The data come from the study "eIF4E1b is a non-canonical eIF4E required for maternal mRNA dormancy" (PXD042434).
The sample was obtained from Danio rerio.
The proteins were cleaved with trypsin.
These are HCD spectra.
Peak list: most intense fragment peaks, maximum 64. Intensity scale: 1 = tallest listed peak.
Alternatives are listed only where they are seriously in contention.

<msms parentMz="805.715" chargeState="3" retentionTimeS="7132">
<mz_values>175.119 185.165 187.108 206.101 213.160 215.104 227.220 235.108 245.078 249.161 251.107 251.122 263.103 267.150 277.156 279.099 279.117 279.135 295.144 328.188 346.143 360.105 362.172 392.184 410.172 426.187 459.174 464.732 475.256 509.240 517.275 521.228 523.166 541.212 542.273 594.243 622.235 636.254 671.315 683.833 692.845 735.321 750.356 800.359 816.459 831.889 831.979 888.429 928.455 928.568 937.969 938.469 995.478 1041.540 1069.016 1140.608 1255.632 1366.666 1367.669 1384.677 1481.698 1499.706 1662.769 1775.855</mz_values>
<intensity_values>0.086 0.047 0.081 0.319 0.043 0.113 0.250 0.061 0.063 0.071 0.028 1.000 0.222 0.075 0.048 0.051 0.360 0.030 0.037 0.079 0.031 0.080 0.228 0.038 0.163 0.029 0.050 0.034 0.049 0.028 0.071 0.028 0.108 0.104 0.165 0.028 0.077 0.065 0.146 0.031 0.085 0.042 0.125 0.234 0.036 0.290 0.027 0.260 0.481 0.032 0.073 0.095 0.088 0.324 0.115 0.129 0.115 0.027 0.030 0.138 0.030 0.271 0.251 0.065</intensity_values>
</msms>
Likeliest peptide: MFFDVLYDEDVIKEEGFYR
Certainty: near certain
Modifications: none; Chemical formula: C113H159N23O34S; Theoretical neutral mass: 2414.1141 Da; Matched intensity: 87%; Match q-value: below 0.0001; From protein: Eukaryotic translation initiation factor 4 gamma 1-like isoform X1 (eif4g1b, A0AC58HE06); Location: 1638-1656; Stretches of unproven order: M1-F2, G16-Y18
Explained peaks:
ion	m/z
y1	175.119
internal VL-CO	185.165
internal DV-CO	187.108
internal VL	213.160
internal DV	215.104
internal FD-CO	235.108
internal DE	245.078
internal LY-CO	249.161
a2	251.122
internal FD	263.103
internal FF-CO	267.150
internal LY	277.156
internal YD	279.099
b2	279.117
internal FF	295.144
internal DVL	328.188
internal DED	360.105
internal FDV	362.172
internal LYD	392.184
internal FFD	410.172
b3	426.187
internal DEDV	459.174
y7²⁺	464.732
internal FDVL	475.256
internal FFDV	509.240
internal LYDE	521.228
internal YDED	523.166
b4	541.212
y4	542.273
y5	671.315
y11-H2O²⁺	683.833
y11²⁺	692.845
y12²⁺	750.356
y6	800.359
y13²⁺	831.889
y14²⁺	888.429
y7	928.455
y15²⁺	937.969
y15²⁺ isotope	938.469
y16²⁺	995.478
y8	1041.540
y17²⁺	1069.016
y9	1140.608
y10	1255.632
y11-H2O	1366.666
y11-H2O isotope	1367.669
y11	1384.677
y12-H2O	1481.698
y12	1499.706
y13	1662.769
y14	1775.855